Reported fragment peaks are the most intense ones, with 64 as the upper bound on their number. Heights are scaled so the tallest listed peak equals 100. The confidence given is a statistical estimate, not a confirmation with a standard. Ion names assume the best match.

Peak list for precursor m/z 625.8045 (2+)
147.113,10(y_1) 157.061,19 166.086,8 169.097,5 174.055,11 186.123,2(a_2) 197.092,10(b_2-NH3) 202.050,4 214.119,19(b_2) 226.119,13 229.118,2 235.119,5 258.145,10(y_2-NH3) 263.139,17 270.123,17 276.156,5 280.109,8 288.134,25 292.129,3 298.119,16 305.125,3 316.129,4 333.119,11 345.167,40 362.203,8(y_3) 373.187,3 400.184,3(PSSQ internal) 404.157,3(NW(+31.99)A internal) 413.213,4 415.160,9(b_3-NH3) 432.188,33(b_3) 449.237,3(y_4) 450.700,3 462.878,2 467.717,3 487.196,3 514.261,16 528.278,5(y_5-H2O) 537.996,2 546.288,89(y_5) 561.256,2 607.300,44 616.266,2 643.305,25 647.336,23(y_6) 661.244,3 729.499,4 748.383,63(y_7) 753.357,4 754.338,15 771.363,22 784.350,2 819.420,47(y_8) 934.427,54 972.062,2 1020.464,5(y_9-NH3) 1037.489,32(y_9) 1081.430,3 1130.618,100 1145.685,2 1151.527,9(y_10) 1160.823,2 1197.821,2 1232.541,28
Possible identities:
1) VNW(+31.99)ATTPSSQK [probable]
Monoisotopic mass: 1249.5939 Da
Matched intensity: 40%
Bonds covered: 9 of 10
Observed mass: 1249.594 Da
Residues whose order the peaks leave open: S9-Q10

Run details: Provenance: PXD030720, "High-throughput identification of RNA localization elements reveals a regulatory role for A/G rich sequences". Species of origin: Mus musculus. Conditions of this sample: material: RNA pull-down eluate from differentiated neuronal cell lysate; extract: desthiobiotinylated RNA affinity purification. For digestion, trypsin was used. Instrument | Q Exactive HF. Fragment peaks have been charge-reduced to 1+ wherever their charge could be determined.